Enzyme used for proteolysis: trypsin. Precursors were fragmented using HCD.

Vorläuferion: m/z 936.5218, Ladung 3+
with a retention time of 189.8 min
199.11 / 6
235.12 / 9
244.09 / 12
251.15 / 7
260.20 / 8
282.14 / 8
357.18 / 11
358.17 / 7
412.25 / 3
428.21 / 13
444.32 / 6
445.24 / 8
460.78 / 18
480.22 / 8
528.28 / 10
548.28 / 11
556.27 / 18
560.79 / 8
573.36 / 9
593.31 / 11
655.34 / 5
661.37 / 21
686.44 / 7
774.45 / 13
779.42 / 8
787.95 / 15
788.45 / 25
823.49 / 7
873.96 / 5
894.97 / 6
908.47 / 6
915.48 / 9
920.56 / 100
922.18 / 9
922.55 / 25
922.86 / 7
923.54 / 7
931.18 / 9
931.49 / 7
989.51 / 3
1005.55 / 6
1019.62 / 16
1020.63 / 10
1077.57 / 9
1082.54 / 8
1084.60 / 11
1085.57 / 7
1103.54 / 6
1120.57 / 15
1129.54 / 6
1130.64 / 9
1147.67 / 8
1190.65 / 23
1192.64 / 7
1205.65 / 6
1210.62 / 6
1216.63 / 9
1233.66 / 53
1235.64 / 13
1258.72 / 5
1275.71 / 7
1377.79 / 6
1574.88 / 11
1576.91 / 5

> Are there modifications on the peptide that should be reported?
Yes. Modification list: carbamylation on the N-terminus.

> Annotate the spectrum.
y2 = 260.20, y4 = 444.32, y5 = 573.36, y6 = 686.44, y7 = 823.49, y7 2+ = 412.25, y8 = 920.56, y8 2+ = 460.78, y9 = 1019.62, y10 = 1147.67, y14 = 1574.88, y14 2+ = 787.95, b4 = 528.28, b8 = 1005.55, b9 = 1120.57, b9 2+ = 560.79, b10 = 1233.66, b15 2+ = 894.97, y10-NH3 = 1130.64, y11-NH3 = 1258.72, b9-NH3 = 1103.54, b10-NH3 = 1216.63, int(PT) = 199.11, int(PH) = 235.12, int(IH) = 251.15, int(TQQ) = 358.17, int(PHIEA) = 548.28, int(PTTQQ) = 556.27, int(PTTQQV) = 655.34, int(PHIEAL) = 661.37, y14 2+ iso1 = 788.45

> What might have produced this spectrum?
[Carbamyl]-NELKIHNIDIPTTQQVPHIEALLK
Conf.: strong, 85%
Close rivals: NELK[Carbamyl]IHNIDIPTTQQVPHIEALLK [very weak, 15%]
Same sequence; the site is what is uncertain.

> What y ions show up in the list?
y2, y4, y5, y6, y7, y8, y9, y10 and y14.

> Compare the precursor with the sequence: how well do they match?
The calculated m/z comes out at 936.5187, for an error of +3.4 ppm.

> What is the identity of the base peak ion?
The ion y8 accounts for m/z 920.56: the last 8 residues (PHIEALLK), charge 1+.